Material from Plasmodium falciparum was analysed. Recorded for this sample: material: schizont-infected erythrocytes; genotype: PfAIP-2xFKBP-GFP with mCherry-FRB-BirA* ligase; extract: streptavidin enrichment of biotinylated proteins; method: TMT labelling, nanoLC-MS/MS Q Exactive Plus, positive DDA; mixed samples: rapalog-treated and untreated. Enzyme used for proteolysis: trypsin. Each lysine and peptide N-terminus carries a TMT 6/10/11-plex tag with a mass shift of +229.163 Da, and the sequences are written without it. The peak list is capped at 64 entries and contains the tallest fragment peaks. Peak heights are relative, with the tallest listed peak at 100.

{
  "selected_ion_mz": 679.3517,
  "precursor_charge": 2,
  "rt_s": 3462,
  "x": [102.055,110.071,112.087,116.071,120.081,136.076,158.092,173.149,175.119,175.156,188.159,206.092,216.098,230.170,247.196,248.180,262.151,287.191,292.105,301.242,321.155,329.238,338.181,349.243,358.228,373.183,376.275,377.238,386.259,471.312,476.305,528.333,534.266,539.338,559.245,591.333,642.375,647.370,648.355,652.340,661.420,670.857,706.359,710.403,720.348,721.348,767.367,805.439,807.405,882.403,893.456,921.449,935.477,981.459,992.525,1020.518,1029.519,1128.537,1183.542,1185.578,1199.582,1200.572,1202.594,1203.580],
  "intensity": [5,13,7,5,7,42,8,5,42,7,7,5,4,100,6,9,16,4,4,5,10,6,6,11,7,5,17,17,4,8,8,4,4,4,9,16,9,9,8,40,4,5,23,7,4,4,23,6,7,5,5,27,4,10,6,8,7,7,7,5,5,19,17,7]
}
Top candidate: FVDDTNVYR - 99%
Elemental formula: C58[13C]4H93N14[15N]O19
Theoretical neutral mass: 1356.6877 Da
Precursor mass error: +0.9 ppm
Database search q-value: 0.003
From protein: Pre-mRNA-processing-splicing factor 8, putative (PF3D7_0405400, Q8I1X5)
Species: Plasmodium falciparum
Observed mass: 1356.689 Da
Specificity: one end was not made by the enzyme
Order not fixed by the main ion series: none
Labelled peaks: 112.087 -> immonium R-17 | 120.081 -> immonium F | 136.076 -> immonium Y | 158.092 -> y1-17 | 175.119 -> y1 | 216.098 -> int TN | 230.170 -> cleaved tag | 321.155 -> y2-17 | 338.181 -> y2 | 349.243 -> a1 | 377.238 -> b1 | 476.305 -> b2 | 534.266 -> y4-17 | 591.333 -> b3 | 652.340 -> y5 | 706.359 -> b4 | 767.367 -> y6 | 807.405 -> b5 | 893.456 -> a6 | 921.449 -> b6 | 981.459 -> y8 | 992.525 -> a7 | 1020.518 -> b7